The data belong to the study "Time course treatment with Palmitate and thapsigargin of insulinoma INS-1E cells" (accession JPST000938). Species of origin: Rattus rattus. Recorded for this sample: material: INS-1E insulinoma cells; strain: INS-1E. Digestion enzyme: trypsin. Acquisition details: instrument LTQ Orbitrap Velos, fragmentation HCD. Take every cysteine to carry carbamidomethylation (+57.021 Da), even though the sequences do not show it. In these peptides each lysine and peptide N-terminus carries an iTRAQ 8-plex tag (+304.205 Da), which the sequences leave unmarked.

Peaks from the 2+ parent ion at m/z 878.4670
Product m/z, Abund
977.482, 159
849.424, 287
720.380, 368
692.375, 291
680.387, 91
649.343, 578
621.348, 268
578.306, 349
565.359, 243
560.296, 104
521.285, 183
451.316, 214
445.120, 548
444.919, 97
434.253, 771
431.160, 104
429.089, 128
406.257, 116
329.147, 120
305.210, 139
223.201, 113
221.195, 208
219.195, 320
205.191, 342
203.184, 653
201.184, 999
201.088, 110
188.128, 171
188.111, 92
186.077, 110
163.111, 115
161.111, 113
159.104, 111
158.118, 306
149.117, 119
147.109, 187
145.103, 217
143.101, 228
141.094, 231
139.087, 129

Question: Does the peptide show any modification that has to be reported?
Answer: No modifications to list.

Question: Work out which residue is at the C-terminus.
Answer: Lysine, i.e. K.

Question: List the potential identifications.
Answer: ESGAAEQVDNK
Match confidence: secure

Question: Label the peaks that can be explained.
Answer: 305.21 tag ion, 329.15 int AEQ, 406.26 a1, 434.25 b1, 451.32 y1, 521.29 b2, 560.30 b3-H2O, 565.36 y2, 578.31 b3, 621.35 a4, 649.34 b4, 680.39 y3, 692.38 a5, 720.38 b5, 849.42 b6, 977.48 b7

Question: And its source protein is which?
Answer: Ankyrin repeat and FYVE domain containing 1 (Ankfy1, A0A8I5Y6Q8, Rattus norvegicus), residues 870 to 880; number of other genes with the same peptide: 1.

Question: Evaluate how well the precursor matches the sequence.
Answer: We calculate m/z 878.4703, so the error is -3.7 ppm.

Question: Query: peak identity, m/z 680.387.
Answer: Ion: y3. m/z: 680.387. Corresponds to the last 3 residues (DNK), charge 1+.

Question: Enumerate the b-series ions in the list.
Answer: b1, b2, b3, b4, b5, b6 and b7.